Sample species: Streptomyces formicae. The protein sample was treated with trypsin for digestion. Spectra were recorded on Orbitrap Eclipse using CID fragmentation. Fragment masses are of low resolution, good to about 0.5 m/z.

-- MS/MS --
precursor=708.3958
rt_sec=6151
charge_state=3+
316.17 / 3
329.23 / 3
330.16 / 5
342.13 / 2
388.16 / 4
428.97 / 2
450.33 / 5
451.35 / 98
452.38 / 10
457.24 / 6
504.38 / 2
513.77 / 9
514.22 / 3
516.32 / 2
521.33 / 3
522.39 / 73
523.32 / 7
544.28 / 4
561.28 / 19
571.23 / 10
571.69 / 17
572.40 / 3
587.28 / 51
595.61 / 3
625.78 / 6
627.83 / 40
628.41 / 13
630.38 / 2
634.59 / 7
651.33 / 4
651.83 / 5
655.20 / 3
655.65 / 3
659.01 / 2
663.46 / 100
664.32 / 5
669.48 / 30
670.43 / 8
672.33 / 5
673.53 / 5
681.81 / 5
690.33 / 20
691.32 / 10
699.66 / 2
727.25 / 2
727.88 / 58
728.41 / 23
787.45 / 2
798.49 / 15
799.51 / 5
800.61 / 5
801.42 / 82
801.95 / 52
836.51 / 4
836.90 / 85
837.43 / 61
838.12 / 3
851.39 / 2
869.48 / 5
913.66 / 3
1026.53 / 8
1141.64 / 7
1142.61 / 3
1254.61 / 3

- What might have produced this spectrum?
  1) (tmtpro)-NSMYLLDLAEFAK(tmtpro) (secure)

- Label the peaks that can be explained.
  451.35 (y1); 452.38 (y1 isotope); 504.38 (y2-18); 513.77 (b6^2); 522.39 (y2); 523.32 (y2 isotope); 571.69 (b7^2); 627.83 (b8^2); 663.46 (b9^2); 669.48 (y3); 670.43 (y3 isotope); 727.88 (b10^2); 798.49 (y4); 799.51 (y4 isotope); 801.42 (b11^2); 836.90 (b12^2); 869.48 (y5); 1026.53 (b6); 1141.64 (b7); 1142.61 (b7 isotope); 1254.61 (b8)